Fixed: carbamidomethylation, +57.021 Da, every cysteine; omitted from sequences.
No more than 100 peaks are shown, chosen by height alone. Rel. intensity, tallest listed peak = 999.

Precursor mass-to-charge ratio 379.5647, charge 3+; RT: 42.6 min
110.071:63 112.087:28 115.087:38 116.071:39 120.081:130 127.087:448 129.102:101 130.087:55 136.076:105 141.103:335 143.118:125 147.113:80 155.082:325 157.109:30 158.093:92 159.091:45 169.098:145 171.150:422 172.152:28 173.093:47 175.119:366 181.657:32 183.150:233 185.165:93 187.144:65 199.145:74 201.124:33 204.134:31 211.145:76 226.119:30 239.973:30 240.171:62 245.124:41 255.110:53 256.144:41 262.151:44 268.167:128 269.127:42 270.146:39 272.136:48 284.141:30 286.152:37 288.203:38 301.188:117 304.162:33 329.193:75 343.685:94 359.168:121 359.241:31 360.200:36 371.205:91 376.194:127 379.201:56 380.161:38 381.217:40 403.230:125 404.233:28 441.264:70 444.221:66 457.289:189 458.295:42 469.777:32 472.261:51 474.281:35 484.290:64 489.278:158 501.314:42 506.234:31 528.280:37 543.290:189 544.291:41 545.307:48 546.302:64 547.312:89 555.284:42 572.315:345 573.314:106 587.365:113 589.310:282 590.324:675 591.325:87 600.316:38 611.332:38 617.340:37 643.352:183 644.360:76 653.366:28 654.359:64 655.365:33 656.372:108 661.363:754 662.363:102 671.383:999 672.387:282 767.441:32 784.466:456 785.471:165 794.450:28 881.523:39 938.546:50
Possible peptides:
1. VVGPIVDRPGK: secure
Theoretical neutral mass: 1135.6713 Da; Error: +0.8 ppm; Explained intensity: 36%; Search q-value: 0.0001; Protein match: Phosphoserine phosphatase SerB2 (serB2, O53289); Measured neutral mass: 1135.672 Da; Residues whose order the peaks leave open: none
Peak identities: imm R-NH3 (112.087); y1-H2O (129.102); y1-NH3 (130.087); y1 (147.113); a2 (171.150); a2 13C (172.152); b2 (199.145); y2 (204.134); internal GPI (268.167); y3 (301.188); internal VDR (371.205); y8++ (441.264); y4 (457.289); y4 13C (458.295); y9++ (469.777); internal IVDR (484.290); y5-NH3 (555.284); y5 (572.315); y5 13C (573.314); y6-H2O (653.366); y6-NH3 (654.359); y6-NH3 13C (655.365); y6 (671.383); y6 13C (672.387); y7-NH3 (767.441); y7 (784.466); y7 13C (785.471); y8 (881.523); y9 (938.546)

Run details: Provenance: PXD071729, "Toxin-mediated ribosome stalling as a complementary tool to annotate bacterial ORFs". The sample was obtained from Mycobacterium tuberculosis H37Rv. The protein sample was treated with trypsin for digestion. Instrument used: Orbitrap Eclipse.